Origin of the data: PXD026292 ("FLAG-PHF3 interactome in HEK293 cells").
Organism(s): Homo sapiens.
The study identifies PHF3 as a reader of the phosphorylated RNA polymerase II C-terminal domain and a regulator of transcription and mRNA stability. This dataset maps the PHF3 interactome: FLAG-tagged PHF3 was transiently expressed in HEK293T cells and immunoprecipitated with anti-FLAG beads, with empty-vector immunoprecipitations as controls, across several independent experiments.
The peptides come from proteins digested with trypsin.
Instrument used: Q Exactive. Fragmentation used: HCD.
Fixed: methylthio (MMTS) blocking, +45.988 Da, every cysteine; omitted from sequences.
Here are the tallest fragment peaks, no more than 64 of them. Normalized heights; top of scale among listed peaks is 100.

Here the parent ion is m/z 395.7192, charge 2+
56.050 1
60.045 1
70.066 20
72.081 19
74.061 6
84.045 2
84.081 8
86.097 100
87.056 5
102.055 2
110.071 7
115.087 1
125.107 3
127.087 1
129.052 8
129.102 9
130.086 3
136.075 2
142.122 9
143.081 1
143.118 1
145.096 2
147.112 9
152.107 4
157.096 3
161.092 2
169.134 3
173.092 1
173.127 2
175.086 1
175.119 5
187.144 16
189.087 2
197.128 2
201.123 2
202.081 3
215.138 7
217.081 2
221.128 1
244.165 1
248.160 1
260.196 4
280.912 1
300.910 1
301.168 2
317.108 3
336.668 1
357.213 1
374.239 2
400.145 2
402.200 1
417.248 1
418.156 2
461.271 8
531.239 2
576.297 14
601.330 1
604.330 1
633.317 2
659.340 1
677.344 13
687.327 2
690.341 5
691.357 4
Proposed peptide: LTDSNLK, 99%
Modified residues: none
Elemental formula: C33H59N9O13
Calculated mass: 789.4232 Da
Bond coverage: 6 of 6
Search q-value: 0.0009
From protein: PHD finger protein 3 (PHF3, Q92576)
Position in protein: 943-949
Residues whose order the peaks leave open: none
Peak identities: imm. L/I (86.097), a2 (187.144), y5 (576.297), y6 (677.344), y1 (147.112), y1-H2O (129.102), imm. K-NH3 (84.081), y4 (461.271), b2 (215.138), imm. T (74.061), imm. N (87.056), y2 (260.196), internal DSN (317.108), y1-NH3 (130.086), internal SN (202.081), internal TD (217.081), y3 (374.239), internal TDSN (418.156), b5 (531.239), b2-H2O (197.128), internal TD-CO (189.087), y3-NH3 (357.213), imm. S (60.045), y6-H2O (659.340)